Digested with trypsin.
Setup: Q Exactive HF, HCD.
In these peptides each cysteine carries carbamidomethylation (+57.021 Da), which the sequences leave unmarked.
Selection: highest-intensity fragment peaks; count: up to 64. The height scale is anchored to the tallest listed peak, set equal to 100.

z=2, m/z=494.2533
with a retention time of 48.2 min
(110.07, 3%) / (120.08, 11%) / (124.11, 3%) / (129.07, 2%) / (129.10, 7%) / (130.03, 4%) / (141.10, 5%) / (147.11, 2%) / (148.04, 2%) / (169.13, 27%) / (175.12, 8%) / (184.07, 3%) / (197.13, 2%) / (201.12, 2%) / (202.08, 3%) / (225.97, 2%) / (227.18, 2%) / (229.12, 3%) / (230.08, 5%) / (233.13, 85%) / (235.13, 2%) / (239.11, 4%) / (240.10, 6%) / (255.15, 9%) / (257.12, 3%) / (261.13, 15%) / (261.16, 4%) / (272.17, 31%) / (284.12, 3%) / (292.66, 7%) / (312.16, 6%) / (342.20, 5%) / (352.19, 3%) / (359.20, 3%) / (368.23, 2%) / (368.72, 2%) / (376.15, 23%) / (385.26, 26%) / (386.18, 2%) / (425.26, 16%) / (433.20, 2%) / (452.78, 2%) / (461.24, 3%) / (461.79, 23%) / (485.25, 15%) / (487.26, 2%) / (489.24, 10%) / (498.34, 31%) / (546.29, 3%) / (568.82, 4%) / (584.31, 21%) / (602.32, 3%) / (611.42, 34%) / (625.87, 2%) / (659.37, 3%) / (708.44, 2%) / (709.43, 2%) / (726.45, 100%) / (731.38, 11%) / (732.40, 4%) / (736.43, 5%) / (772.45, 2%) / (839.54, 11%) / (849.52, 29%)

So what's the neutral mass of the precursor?
986.492 Da = 2 × (m/z − 1.00728).

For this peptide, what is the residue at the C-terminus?
It is arginine (R).

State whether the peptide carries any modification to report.
No reportable modification.

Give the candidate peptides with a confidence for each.
QQFPQSPR (prob. 99%)

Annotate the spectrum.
[(120.08, "immonium F"), (175.12, "y1"), (235.13, "y4-H2O^2"), (239.11, "b2-H2O"), (240.10, "b2-NH3"), (255.15, "y2-NH3"), (257.12, "b2"), (272.17, "y2"), (292.66, "y5^2"), (359.20, "y3"), (386.18, "b3-H2O"), (485.25, "parent-H2O^2"), (487.26, "y4"), (584.31, "y5"), (731.38, "y6")]

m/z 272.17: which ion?
The peak at m/z 272.17 is y2: the last 2 residues (PR), charge 1+.